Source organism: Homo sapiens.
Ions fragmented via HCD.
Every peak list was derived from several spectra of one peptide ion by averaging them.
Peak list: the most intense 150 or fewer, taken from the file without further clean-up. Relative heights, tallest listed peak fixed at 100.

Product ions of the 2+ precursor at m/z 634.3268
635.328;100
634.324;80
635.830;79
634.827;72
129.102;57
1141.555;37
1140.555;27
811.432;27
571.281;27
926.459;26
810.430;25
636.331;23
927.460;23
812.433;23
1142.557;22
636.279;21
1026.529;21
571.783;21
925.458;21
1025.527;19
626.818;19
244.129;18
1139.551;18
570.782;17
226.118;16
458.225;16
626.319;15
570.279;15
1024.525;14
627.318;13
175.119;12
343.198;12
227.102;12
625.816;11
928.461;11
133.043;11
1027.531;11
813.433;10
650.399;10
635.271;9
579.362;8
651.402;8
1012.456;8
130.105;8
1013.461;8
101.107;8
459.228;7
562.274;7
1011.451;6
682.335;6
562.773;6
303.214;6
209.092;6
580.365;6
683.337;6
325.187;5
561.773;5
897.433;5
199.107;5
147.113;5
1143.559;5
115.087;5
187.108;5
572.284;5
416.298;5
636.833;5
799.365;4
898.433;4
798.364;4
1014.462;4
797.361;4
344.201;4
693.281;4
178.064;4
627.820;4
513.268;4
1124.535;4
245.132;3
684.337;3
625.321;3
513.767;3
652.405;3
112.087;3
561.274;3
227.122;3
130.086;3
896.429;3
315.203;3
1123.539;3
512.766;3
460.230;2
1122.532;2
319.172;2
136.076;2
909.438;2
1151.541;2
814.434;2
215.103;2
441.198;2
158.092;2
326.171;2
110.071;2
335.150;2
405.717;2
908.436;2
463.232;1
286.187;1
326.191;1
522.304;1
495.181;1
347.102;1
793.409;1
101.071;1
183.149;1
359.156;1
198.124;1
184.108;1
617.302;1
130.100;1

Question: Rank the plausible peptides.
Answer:
#1 KDVDC[Carbamidomethyl]AYLRK (99%)

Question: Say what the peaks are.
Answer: 635.328 (precursor++ iso2), 634.324 (precursor++), 635.830 (precursor++ iso3), 634.827 (precursor++ iso1), 129.102 (y1-H2O), 810.430 (y6), 925.458 (y7), 626.818 (precursor-NH3++ iso2), 244.129 (b2), 1139.551 (y9), 570.782 (y9++ iso1), 226.118 (b2-H2O), 458.225 (b4), 626.319 (precursor-NH3++ iso1), 570.279 (y9++), 1024.525 (y8), 627.318 (precursor-NH3++ iso3), 343.198 (b3), 227.102 (b2-NH3), 625.816 (precursor-NH3++), 133.043 (immonium C(cam)), 650.399 (y5), 579.362 (y4), 651.402 (y5 iso1), 130.105 (y1-H2O iso1), 101.107 (a1), 459.228 (b4 iso1), 303.214 (y2), 580.365 (y4 iso1), 325.187 (b3-H2O), 147.113 (y1), 416.298 (y3), 344.201 (b3 iso1), 1124.535 (y9-NH3 iso2), 245.132 (b2 iso1), 625.321 (precursor-H2O++), 652.405 (y5 iso2), 112.087 (immonium R-NH3), 561.274 (b9++), 227.122 (b2-H2O iso1), 130.086 (y1-NH3), 315.203 (a3), 1123.539 (y9-NH3 iso1), 512.766 (y8++), 460.230 (b4 iso2), 1122.532 (y9-NH3), 136.076 (immonium Y), 441.198 (b4-NH3), 326.171 (b3-NH3), 405.717 (y6++), 908.436 (y7-NH3), 463.232 (y7++), 286.187 (y2-NH3), 326.191 (b3-H2O iso1), 347.102 (int. DC[Carbamidomethyl]A), 793.409 (y6-NH3)

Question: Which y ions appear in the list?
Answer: y1, y2, y3, y4, y5, y6, y7, y8 and y9.